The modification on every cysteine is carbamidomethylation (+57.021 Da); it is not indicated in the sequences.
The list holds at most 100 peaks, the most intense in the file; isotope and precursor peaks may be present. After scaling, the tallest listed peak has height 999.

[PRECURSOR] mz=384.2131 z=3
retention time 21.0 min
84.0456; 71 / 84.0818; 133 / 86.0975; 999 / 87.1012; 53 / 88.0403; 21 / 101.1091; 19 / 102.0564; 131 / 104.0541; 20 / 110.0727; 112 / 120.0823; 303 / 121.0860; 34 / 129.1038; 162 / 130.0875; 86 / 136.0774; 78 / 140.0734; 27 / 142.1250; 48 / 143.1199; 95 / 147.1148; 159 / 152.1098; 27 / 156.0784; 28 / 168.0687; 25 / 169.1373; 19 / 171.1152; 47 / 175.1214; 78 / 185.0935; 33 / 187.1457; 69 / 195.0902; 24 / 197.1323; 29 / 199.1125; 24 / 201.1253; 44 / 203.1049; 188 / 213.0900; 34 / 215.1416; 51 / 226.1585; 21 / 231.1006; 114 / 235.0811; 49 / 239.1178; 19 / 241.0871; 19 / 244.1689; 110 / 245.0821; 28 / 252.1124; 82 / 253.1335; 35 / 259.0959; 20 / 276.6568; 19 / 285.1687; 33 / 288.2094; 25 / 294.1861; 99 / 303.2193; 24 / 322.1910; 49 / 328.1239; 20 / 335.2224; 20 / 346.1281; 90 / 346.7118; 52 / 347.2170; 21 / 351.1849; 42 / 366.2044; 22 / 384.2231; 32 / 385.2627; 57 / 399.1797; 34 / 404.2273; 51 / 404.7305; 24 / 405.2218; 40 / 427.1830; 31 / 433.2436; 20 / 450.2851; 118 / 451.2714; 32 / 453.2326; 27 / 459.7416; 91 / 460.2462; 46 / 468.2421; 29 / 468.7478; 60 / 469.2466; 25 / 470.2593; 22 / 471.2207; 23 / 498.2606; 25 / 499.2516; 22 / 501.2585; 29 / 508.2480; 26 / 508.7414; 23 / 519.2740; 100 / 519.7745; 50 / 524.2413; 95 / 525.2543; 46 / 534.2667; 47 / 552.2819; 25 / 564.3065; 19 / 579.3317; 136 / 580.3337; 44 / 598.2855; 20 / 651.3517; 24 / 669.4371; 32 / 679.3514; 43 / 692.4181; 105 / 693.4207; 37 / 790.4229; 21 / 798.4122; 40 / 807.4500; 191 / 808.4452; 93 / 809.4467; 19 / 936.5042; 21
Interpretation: LTEDLEFRK (prob. 99%)
Monoisotopic mass: 1149.6030 Da
Mass error: +12.6 ppm
Backbone bonds with an ion: 8 of 8
Cleavage: one end was not made by the enzyme
Labelled peaks: 84.05 imm. E-H2O, 84.08 imm. K-NH3, 86.10 imm. L/I, 87.10 imm. L/I iso1, 88.04 imm. D, 101.11 imm. K, 102.06 imm. E, 120.08 imm. F, 121.09 imm. F iso1, 129.10 y1-H2O+, 130.09 y1-NH3+, 147.11 y1+, 152.11 y2++, 187.15 a2+, 197.13 b2-H2O+, 203.10 TE-CO internal, 213.09 TE-H2O internal, 215.14 b2+, 231.10 TE internal, 245.08 ED internal, 303.22 y2+, 346.13 TED internal, 346.71 y5++, 347.22 y5++ iso1, 404.23 y6++, 404.73 y6++ iso1, 450.29 y3+, 459.74 y7-H2O++, 460.25 y7-H2O++ iso1, 468.75 y7++, 469.25 y7++ iso1, 519.27 y8++, 519.77 y8++ iso1, 579.33 y4+, 580.33 y4+ iso1, 692.42 y5+, 693.42 y5+ iso1, 790.42 y6-NH3+, 807.45 y6+

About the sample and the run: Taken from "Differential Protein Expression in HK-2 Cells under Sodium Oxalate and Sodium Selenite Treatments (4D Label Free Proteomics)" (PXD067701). Organism of origin: Homo sapiens. Recorded for this sample: strain: HK-2; material: cells. The proteins were cleaved with trypsin. Mass spectrometer: Q Exactive. Fragmentation method: HCD.